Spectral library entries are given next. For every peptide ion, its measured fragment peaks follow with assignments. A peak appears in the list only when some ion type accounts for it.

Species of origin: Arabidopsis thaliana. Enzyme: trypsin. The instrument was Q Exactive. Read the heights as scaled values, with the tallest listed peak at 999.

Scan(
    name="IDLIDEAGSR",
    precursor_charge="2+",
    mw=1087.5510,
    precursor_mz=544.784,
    mz=[634.277, 747.368, 975.473, 860.450, 519.261],
    abundance=[999, 693, 638, 579, 307],
    ann=["y6", "y7", "y9", "y8", "y5"]
)
Reliability: secure